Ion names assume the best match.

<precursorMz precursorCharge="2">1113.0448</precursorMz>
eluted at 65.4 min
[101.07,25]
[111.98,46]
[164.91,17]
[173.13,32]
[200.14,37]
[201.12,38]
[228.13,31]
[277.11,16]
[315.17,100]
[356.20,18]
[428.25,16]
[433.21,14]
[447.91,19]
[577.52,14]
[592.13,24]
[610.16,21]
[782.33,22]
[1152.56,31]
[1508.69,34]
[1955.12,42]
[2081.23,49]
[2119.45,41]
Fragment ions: y_6+ = 782.33, y_10+ = 1152.56, b_2+ +TV = 201.12, b_3+ +N = 315.17, b_4+ +L = 428.25, a_2+ = 173.13, int. NLQ = 356.20, Q immonium = 101.07
Proposed peptide: TVNLQYPGAEGLTVMQNMMK
Reliability: very likely
Also possible: none
Mass error: +2.7 ppm; Matched intensity: 41%; Backbone bonds with an ion: 5 of 19; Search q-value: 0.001; From protein: Phosphohexose mutase (TPE_2214, S6A1H9); Precursor neutral mass: 2224.075 Da; Residues whose order the peaks leave open: T1-V2, Q5-E10, G11-V14, M15-K20

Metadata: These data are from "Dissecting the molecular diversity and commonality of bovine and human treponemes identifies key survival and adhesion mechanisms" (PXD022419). Sample conditions: organism: Treponema pedis; material: cell pellet. Enzyme: trypsin. These spectra were measured on Q Exactive.